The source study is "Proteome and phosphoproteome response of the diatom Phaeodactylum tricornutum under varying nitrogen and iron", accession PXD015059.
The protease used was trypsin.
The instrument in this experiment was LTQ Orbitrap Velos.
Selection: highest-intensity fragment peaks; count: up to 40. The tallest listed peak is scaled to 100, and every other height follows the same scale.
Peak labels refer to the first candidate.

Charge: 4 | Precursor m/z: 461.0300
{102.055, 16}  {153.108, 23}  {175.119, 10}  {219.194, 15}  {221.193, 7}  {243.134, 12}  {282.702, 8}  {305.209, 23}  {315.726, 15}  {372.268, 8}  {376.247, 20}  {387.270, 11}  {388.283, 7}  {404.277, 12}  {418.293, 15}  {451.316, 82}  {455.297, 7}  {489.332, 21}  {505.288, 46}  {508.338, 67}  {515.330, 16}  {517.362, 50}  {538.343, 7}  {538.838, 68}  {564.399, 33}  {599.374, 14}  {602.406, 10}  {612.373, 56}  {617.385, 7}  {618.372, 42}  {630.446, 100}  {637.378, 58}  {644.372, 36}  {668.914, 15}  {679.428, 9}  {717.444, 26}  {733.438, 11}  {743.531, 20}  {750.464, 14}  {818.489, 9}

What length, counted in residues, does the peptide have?
Number of residues: 10.

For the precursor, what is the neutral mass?
1840.091 Da, calculated as (m/z − 1.00728) × 4.

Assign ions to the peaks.
538.838 -> y6²⁺, 612.373 -> y7²⁺, 505.288 -> b2, 618.372 -> b3, 644.372 -> y5, 305.209 -> intact tag, 376.247 -> b1, 102.055 -> immonium E, 515.330 -> y4, 668.914 -> y8²⁺, 599.374 -> b5²⁺, 387.270 -> y3, 733.438 -> y9²⁺, 175.119 -> y1

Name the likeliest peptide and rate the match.
[+304.2054]-AELFK[+304.2054]EQLVR
Chance of being right: 99%

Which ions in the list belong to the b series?
b1, b2, b3 and b5.

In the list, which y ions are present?
y1, y3, y4, y5, y6, y7, y8 and y9.

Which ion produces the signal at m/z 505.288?
m/z 505.288 represents b2, namely the first 2 residues (AE), charge 1+.

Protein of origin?
Adaptor protein ClpS core domain-containing protein (PTTT1_LOCUS27592, A0A8J9T5B5), residues 144 to 153.